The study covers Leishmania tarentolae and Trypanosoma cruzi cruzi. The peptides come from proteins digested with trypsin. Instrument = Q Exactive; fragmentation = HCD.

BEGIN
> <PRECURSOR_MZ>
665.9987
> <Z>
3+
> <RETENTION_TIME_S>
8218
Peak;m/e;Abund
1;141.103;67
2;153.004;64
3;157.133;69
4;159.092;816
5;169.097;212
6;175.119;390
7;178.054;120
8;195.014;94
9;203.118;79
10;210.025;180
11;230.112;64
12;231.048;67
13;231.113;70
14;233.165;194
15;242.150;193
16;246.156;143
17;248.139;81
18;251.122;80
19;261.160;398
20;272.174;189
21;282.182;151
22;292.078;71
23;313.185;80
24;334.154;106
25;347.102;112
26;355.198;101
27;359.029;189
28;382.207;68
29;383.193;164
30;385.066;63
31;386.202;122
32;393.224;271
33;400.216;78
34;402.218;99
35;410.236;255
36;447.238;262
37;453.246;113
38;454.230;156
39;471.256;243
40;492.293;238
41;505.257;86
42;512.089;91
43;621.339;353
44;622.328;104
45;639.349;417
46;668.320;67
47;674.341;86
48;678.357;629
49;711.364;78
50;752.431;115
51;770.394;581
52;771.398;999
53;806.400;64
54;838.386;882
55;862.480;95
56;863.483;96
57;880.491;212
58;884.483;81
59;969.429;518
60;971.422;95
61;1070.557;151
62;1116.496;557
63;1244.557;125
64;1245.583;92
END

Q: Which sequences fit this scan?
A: QTGLAPALQFMC(cam)GEVFAR (prob. 99%)

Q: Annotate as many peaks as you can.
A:
* 141.10 = internal AP-CO
* 169.10 = internal AP
* 175.12 = y1
* 230.11 = b2
* 242.15 = internal LQ
* 246.16 = y2
* 282.18 = internal LAP
* 292.08 = internal MC(cam)
* 313.19 = internal ALQ
* 347.10 = internal C(cam)GE
* 382.21 = b4-H2O
* 383.19 = b4-NH3
* 393.22 = y3
* 400.22 = b4
* 453.25 = b5-H2O
* 454.23 = b5-NH3
* 471.26 = b5
* 492.29 = y4
* 621.34 = y5
* 639.35 = b7
* 678.36 = y6
* 752.43 = b8
* 838.39 = y7
* 862.48 = b9-H2O
* 863.48 = b9-H2O M+1
* 880.49 = b9
* 969.43 = y8
* 1116.50 = y9
* 1244.56 = y10

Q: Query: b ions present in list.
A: b2, b4, b5, b7, b8 and b9.

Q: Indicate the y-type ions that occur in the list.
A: y1, y2, y3, y4, y5, y6, y7, y8, y9 and y10.

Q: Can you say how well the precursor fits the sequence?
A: The calculated m/z comes out at 665.9975, for an error of +1.8 ppm.

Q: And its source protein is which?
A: GTP-binding protein, putative (LtaPh_3630600, A0A640KUE4, Leishmania tarentolae), residues 352 to 369.